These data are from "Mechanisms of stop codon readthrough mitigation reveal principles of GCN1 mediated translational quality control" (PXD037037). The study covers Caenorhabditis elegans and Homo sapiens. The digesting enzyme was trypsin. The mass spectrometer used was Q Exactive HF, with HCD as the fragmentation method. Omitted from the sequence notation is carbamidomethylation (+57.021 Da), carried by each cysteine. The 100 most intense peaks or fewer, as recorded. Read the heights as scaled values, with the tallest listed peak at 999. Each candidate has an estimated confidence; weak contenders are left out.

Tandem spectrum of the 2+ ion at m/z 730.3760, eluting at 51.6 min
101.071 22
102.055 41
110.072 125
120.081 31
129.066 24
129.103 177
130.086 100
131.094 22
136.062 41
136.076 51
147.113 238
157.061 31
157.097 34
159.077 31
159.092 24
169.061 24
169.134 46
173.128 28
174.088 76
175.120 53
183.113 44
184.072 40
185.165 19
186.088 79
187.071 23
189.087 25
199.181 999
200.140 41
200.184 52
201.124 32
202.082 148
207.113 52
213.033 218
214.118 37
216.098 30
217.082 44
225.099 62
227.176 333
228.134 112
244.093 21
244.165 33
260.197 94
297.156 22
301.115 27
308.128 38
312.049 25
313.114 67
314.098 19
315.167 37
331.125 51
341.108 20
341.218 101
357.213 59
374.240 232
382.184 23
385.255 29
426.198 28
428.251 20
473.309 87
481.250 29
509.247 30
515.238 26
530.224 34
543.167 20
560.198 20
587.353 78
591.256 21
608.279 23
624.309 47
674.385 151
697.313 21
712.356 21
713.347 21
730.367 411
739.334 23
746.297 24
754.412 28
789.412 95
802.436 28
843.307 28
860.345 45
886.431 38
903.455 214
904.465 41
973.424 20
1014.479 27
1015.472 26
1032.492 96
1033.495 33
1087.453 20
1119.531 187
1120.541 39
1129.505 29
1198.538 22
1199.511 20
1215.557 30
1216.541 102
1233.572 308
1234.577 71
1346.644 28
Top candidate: IINSENDSNVNLK - 99%
Chemical formula: C60H102N18O24
Theoretical neutral mass: 1458.7314 Da
Error: +4.1 ppm
Cleavages seen: 11 of 12
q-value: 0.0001
Source protein: T-complex protein 1 subunit delta (cct-4, P47208)
Residues: 193-205
Protein's organism: Caenorhabditis elegans
Assigned peaks: y1 +K (147.113); y2 +L (260.197); y3 +N (374.240); y4 +V (473.309); y5 +N (587.353); y6 +S (674.385); y7 +D (789.412); y8 +N (903.455); y9 +E (1032.492); y10 +S (1119.531); y11 +N (1233.572); b2 +II (227.176); b3 +N (341.218); b4 +S (428.251); y1-H2O (129.103); y1-NH3 (130.086); y3-NH3 (357.213); y8-NH3 (886.431); y9-H2O (1014.479); y11-H2O (1215.557); y11-NH3 (1216.541); y11-H2O++ (608.279); a2 (199.181); int(NS-CO) (174.088); int(NS-H2O) (184.072); int(SE-CO) (189.087); int(IN-CO) (200.140); int(NS) (202.082); int(NV) (214.118); int(EN-CO) (216.098); int(SE) (217.082); int(IN) (228.134); int(EN) (244.093); int(INS-H2O) (297.156); int(NSE-H2O) (313.114); int(INS) (315.167); int(NSE) (331.125); immonium E (102.055); a2 M+1 (200.184); y8 M+1 (904.465); y9 M+1 (1033.495); y10 M+1 (1120.541); y11 M+1 (1234.577)